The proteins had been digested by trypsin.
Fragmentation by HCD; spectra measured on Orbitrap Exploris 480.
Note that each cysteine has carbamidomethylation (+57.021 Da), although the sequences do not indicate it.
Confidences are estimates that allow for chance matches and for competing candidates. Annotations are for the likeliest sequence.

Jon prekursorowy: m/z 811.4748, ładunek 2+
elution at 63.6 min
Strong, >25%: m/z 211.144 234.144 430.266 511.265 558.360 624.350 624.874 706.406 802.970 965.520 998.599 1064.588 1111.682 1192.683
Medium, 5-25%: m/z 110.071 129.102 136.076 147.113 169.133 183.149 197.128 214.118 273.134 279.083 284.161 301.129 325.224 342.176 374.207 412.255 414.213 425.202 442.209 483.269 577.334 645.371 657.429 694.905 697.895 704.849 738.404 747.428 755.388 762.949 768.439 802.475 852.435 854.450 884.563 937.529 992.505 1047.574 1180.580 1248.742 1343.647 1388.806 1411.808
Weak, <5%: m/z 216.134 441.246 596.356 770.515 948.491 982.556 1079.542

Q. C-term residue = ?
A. Residue: lysine (K).

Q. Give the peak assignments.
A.
147.113	y1
234.144	y2
430.266	y4
558.360	y5
657.429	y6
770.515	y7
884.563	y8
998.599	y9
1111.682	y10
1248.742	y11
624.874	y11²⁺
1411.808	y12
706.406	y12²⁺
762.949	y13²⁺
211.144	b2
374.207	b3
511.265	b4
624.350	b5
852.435	b7
965.520	b8
1064.588	b9
1192.683	b10
645.371	b11²⁺
1388.806	b12
694.905	b12²⁺
129.102	y1-H2O
216.134	y2-H2O
412.255	y4-H2O
697.895	y12-NH3²⁺
948.491	b8-NH3
183.149	a2
483.269	a4
596.356	a5
937.529	a8
802.475	precursor-H2O²⁺
169.133	int(PV-CO)
197.128	int(PV)
273.134	int(YH-CO)
284.161	int(PVS)
301.129	int(YH)
325.224	int(VKP)
342.176	int(INN)
414.213	int(IYH)
441.246	int(NNIV)
110.071	imm H
136.076	imm Y
802.970	precursor-H2O²⁺+i

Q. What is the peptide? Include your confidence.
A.
1) PIYHINNIVKPVSK (confidence 99%)

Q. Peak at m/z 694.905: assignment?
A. At m/z 694.905: b12²⁺, corresponding to the first 12 residues (PIYHINNIVKPV), charge 2+.

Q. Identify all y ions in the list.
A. y1, y2, y4, y5, y6, y7, y8, y9, y10, y11, y12 and y13.

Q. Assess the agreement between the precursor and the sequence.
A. The deviation from the calculated m/z of 811.4749 is -0.1 ppm.